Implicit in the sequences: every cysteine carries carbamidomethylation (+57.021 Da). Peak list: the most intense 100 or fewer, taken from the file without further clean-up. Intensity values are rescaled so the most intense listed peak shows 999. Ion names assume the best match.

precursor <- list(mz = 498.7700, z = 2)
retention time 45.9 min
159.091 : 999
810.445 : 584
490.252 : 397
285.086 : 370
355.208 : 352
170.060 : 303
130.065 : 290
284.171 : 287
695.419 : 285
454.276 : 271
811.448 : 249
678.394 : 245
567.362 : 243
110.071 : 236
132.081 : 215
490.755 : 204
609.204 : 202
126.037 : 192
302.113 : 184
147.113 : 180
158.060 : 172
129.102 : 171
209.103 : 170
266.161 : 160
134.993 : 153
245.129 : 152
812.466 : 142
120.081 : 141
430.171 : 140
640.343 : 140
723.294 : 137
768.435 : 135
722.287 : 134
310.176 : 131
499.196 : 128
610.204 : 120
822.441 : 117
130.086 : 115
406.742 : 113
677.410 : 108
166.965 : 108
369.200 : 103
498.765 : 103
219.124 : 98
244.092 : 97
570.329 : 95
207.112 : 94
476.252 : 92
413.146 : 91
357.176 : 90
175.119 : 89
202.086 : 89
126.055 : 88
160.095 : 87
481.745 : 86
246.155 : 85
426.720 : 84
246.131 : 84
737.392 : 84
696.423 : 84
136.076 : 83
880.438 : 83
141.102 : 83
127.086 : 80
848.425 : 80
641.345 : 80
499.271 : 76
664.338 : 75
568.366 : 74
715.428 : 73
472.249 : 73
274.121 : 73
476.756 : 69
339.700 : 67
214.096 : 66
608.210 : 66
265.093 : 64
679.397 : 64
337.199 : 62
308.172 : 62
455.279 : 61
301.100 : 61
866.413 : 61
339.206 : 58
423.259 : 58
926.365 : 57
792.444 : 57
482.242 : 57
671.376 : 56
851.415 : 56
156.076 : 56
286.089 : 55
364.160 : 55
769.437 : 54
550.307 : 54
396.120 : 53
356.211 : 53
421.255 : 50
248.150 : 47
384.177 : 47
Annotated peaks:
159.091 imm W
810.445 y7
490.252 precursor-NH3^2
355.208 y3
284.171 y2
695.419 y6
454.276 y4
811.448 y7 iso1
678.394 y6-NH3
567.362 y5
110.071 imm H
490.755 precursor-NH3^2 iso1
302.113 b2
147.113 y1
129.102 y1-H2O
266.161 y2-H2O
430.171 b3
130.086 y1-NH3
498.765 precursor^2
413.146 b3-NH3
357.176 int. DQL
160.095 imm W iso1
696.423 y6 iso1
499.271 precursor^2 iso1
568.366 y5 iso1
274.121 a2
339.700 y6-NH3^2
679.397 y6-NH3 iso1
337.199 y3-H2O
308.172 int. VAH
455.279 y4 iso1
356.211 y3 iso1
421.255 int. LVAH
Potential peptides:
  WDQLVAHK | 0.90
Calculated monoisotopic mass: 995.5189 Da
Protein's organism: Homo sapiens
Observed mass: 995.525 Da
Residues whose order the peaks leave open: none

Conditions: organism=Homo sapiens. The method of fragmentation was HCD.